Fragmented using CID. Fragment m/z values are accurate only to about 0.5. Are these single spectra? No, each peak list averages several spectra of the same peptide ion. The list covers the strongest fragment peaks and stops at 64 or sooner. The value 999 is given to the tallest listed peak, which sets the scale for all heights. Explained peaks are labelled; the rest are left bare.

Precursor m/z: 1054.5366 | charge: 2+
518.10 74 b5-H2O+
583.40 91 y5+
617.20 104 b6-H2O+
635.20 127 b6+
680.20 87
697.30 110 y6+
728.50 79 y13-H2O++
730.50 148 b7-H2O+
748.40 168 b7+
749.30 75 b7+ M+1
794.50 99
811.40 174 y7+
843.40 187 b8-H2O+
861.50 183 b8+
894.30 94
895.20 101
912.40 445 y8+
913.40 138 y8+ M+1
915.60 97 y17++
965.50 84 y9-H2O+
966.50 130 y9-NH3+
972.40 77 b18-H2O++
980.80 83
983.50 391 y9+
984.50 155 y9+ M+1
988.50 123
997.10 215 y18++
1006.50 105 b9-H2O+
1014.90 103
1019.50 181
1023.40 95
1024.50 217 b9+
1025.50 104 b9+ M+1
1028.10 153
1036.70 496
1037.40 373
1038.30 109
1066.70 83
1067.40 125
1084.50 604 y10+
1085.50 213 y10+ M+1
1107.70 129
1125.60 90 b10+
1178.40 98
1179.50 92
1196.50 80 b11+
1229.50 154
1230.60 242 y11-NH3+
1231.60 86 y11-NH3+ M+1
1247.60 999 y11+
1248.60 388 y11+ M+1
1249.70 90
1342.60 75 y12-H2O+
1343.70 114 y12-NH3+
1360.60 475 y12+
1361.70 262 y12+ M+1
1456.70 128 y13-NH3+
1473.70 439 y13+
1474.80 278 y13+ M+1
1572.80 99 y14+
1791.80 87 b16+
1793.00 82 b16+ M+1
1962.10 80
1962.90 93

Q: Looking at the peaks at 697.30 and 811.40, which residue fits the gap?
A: Delta = 114.10; match: asparagine (N) (residue mass 114.04).

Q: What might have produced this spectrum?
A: DYGSLVLLYTATNNHEGLK
Reliability: very high, 99%

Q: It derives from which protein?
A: Probable coatomer subunit beta' (sec27, O42937), residues 695 to 713.

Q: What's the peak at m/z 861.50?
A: The peak at m/z 861.50 is assigned to b8+, which represents the first 8 residues (DYGSLVLL), charge 1+.

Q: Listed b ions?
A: b6, b7, b8, b9, b10, b11 and b16.